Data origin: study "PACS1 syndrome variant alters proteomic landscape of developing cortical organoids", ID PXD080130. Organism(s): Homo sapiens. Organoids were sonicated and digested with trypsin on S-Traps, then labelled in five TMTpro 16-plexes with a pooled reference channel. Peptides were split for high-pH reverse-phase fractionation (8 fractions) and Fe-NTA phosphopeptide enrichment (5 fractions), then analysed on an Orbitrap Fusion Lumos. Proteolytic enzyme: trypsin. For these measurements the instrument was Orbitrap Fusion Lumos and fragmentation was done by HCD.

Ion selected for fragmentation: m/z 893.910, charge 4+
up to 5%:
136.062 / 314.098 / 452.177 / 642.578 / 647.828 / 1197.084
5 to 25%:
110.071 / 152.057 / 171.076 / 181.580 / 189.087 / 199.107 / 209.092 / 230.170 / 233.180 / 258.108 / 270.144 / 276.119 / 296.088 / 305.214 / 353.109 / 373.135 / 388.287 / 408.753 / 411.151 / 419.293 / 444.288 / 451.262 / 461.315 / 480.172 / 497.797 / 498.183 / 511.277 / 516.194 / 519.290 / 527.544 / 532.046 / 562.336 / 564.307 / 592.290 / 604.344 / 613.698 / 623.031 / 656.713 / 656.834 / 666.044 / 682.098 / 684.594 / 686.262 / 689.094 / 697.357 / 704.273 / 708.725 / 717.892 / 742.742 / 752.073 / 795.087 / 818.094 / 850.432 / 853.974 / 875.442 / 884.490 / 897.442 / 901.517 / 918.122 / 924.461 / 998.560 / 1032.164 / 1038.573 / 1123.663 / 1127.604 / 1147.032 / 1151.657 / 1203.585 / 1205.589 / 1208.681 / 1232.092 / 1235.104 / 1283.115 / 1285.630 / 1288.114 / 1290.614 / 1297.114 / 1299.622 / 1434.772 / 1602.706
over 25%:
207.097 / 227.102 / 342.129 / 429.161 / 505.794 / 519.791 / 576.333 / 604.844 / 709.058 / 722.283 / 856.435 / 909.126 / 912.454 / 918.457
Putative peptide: [TMTpro]-RPGTQGHLGPEK[TMTpro]EEEES[Phospho]DGEPEDSSTS, probability 90%
Mods: a TMTpro tag on the N-terminus, a TMTpro tag on K12 and phosphorylation on S17 | Theoretical neutral mass: 3571.6085 Da | Protein: DIS3-like exonuclease 2 (DIS3L2, Q8IYB7) | Position in protein: 859-885 | Protein's organism: Homo sapiens | Observed mass: 3571.611 Da
Assigned peaks:
- 519.791: b7^2
- 342.129: internal PED
- 604.844: b9^2
- 576.333: b8^2
- 722.283: y7
- 207.097: y2
- 429.161: internal PEDS
- 709.058: b14^3
- 752.073: b15^3
- 189.087: y2-H2O
- 795.087: b16^3
- 461.315: b1
- 1038.573: b7
- 666.044: b13^3
- 1151.657: b8
- 623.031: b12^3
- 511.277: b7-NH3^2
- 1123.663: a8
- 516.194: internal PEDSS
- 451.262: b6^2
- 901.517: b6
- 717.892: b11^2
- 1208.681: b9
- 998.560: b13^2
- 1434.772: b11
- 276.119: y3-H2O
- 704.273: y7-H2O
- 110.071: H immonium
- 305.214: tag ion
- 884.490: b6-NH3
- 1127.604: b15^2